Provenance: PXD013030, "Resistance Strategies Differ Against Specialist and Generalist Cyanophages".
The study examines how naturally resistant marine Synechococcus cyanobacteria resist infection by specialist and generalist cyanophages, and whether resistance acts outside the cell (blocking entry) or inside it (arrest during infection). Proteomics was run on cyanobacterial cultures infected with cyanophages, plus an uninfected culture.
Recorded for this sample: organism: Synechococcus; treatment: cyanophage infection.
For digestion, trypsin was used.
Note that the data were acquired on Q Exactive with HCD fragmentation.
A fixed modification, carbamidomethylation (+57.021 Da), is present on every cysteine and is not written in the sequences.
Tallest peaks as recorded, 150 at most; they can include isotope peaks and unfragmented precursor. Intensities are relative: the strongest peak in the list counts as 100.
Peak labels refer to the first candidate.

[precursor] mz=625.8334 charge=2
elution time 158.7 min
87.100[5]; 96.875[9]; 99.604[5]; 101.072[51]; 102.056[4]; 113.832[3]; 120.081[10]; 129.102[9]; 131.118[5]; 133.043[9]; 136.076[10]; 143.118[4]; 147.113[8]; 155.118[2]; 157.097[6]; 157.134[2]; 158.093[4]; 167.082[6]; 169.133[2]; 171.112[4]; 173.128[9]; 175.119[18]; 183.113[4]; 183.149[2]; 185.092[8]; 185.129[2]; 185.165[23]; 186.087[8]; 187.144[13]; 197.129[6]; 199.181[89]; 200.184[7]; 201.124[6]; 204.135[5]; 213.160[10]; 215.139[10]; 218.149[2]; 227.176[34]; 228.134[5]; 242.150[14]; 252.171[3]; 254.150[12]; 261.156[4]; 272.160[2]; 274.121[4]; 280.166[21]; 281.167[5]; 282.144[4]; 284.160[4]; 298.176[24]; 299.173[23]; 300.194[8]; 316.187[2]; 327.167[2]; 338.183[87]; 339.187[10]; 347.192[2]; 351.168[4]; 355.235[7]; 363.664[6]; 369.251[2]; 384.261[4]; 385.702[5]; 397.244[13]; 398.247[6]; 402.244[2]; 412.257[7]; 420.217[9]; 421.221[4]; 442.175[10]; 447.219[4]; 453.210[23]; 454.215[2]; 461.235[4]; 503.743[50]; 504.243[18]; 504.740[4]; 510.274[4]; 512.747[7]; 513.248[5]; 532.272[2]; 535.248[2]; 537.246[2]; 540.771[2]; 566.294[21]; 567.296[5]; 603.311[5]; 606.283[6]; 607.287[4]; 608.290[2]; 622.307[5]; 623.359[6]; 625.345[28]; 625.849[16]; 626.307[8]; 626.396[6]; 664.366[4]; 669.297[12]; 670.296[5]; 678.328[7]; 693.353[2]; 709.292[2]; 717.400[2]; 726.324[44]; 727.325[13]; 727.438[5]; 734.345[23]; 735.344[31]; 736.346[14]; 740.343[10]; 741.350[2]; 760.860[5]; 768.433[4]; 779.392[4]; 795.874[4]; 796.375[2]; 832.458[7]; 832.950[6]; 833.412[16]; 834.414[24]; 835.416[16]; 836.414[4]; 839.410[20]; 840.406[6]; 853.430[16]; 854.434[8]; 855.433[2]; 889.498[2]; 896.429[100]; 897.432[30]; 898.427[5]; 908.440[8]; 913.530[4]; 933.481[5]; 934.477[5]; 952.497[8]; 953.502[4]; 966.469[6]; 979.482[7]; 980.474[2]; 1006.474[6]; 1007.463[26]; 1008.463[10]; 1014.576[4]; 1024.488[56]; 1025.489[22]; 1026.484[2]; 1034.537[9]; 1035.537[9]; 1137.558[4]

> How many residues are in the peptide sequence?
Peptide length = 10 residues.

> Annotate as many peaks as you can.
175.119 y1 | 338.183 y2 | 453.210 y3 | 566.294 y4 | 726.324 y5 | 363.664 y5++ | 839.410 y6 | 896.429 y7 | 1024.488 y8 | 512.747 y8++ | 227.176 b2 | 355.235 b3 | 412.257 b4 | 158.093 y1-NH3 | 709.292 y5-NH3 | 1006.474 y8-H2O | 1007.463 y8-NH3 | 503.743 y8-H2O++ | 199.181 a2 | 384.261 a4 | 143.118 internal GL-CO | 171.112 internal GL | 186.087 internal QG | 242.150 internal LQ | 274.121 internal LC | 299.173 internal LQG | 101.072 imm. Q | 133.043 imm. C(cam) | 136.076 imm. Y | 200.184 a2 isotope | 339.187 y2 isotope | 454.215 y3 isotope | 504.243 y8-H2O++ isotope | 504.740 y8-H2O++ 2nd isotope | 513.248 y8++ isotope | 567.296 y4 isotope | 727.325 y5 isotope | 840.406 y6 isotope | 897.432 y7 isotope | 898.427 y7 2nd isotope | 1008.463 y8-NH3 isotope | 1025.489 y8 isotope | 1026.484 y8 2nd isotope

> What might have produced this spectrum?
LLQGLCLDYR
Conf.: very high, 99%

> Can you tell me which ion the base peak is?
m/z 896.429 corresponds to y7, i.e. the last 7 residues (GLCLDYR), charge 1+.

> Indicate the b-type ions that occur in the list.
b2, b3 and b4.

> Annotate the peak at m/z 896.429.
m/z 896.429, ion y7, the last 7 residues (GLCLDYR), charge 1+.